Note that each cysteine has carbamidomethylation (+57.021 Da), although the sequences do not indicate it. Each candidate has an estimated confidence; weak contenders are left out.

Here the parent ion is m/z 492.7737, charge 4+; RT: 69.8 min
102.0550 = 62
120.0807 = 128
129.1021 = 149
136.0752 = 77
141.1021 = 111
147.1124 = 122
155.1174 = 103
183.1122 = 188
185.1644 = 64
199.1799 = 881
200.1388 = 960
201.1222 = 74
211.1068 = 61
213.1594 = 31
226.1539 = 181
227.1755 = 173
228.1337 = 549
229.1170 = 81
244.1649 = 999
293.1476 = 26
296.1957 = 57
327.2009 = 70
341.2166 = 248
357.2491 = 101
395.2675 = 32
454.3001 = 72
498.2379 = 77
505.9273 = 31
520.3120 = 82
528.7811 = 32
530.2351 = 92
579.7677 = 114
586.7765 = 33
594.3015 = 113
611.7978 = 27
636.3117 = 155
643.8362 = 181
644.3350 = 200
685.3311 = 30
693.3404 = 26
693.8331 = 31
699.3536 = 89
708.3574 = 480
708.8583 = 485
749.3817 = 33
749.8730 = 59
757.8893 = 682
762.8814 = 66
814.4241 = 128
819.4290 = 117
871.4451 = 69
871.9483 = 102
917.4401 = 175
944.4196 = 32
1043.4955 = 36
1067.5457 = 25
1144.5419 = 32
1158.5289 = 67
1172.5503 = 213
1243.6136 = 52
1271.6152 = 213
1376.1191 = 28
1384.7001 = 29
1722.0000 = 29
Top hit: IINIVEVMNRHEYLPK, 99%
Elemental formula: C89H146N24O24S
Theoretical neutral mass: 1967.0663 Da
Mass error: -0.3 ppm
Matched intensity: 73%
Bond coverage: 11 of 15
Neutral mass: 1967.066 Da
Order taken from the database: N9-E12
Fragment matches: 102.0550 [E immonium]; 129.1021 [y1-H2O]; 136.0752 [Y immonium]; 147.1124 [y1]; 185.1644 [int. IV-CO]; 199.1799 [a2]; 200.1388 [int. IN-CO]; 201.1222 [int. VE-CO]; 211.1068 [int. VE-H2O]; 213.1594 [int. IV]; 226.1539 [y2-H2O]; 227.1755 [b2]; 228.1337 [int. IN]; 229.1170 [int. VE]; 244.1649 [y2]; 327.2009 [int. NIV]; 341.2166 [b3]; 357.2491 [y3]; 454.3001 [b4]; 520.3120 [y4]; 528.7811 [y8 2+]; 594.3015 [y9 2+]; 643.8362 [y10 2+]; 644.3350 [y10 2+ iso1]; 699.3536 [y11-H2O 2+]; 708.3574 [y11 2+]; 708.8583 [y11 2+ iso1]; 749.3817 [y12-NH3 2+]; 757.8893 [y12 2+]

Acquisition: The sample comes from Homo sapiens. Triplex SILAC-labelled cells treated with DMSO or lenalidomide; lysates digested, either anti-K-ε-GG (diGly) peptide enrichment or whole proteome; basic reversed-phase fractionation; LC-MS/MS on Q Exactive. Sample conditions: extract: whole proteome; method: triplex SILAC (light/medium/heavy), basic reversed-phase fractionation, Q Exactive; silac mix: light lenalidomide 1 uM, medium lenalidomide 10 uM, heavy DMSO; fraction: 09. Proteins were subjected to digestion with trypsin. These are HCD spectra.